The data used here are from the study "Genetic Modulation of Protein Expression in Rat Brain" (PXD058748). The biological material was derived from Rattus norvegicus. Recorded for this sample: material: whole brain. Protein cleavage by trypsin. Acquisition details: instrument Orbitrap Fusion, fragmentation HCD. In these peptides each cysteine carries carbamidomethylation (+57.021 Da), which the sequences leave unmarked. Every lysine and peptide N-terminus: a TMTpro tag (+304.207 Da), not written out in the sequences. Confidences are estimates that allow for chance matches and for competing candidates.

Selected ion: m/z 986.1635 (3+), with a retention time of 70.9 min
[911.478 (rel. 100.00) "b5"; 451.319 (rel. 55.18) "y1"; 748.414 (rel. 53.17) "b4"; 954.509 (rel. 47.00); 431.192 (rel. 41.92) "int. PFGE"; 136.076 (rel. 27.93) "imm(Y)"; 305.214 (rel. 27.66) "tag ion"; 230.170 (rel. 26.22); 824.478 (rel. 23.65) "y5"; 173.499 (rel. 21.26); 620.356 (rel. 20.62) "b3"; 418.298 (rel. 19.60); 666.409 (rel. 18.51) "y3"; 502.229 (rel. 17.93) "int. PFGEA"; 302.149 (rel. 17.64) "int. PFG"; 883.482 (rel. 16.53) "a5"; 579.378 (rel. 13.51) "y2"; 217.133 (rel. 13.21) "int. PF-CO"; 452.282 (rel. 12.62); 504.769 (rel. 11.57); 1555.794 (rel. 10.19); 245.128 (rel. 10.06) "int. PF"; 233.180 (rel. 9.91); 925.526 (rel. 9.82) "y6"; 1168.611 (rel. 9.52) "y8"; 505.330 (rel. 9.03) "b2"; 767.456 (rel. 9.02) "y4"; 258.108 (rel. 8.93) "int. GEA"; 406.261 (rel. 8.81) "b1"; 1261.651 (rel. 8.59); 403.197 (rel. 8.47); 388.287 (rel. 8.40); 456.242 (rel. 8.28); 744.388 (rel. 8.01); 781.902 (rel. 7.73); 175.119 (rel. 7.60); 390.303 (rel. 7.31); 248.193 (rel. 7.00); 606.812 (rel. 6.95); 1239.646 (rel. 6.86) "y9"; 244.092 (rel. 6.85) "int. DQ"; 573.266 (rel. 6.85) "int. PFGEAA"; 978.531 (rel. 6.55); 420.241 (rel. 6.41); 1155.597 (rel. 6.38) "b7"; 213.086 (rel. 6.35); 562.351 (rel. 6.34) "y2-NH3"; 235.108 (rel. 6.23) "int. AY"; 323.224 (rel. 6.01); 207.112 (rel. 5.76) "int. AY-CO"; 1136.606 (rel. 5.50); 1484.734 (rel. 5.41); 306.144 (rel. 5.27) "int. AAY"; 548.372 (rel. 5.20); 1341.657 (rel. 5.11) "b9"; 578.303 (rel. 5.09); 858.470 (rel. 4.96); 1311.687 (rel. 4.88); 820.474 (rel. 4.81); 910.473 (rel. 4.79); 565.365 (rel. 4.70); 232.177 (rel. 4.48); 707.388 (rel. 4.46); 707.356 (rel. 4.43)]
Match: TVDQYPFGEAAYAADQTGTSQK
Estimated confidence: almost certain
Modifications: only the fixed ones; Formula: C118[13C]14H200N28[15N]4O44; Precursor mass error: -2.0 ppm; Intensity explained: 64%; Stretches of unproven order: P6-F7, G8-E9, A10-A13, D15-Q16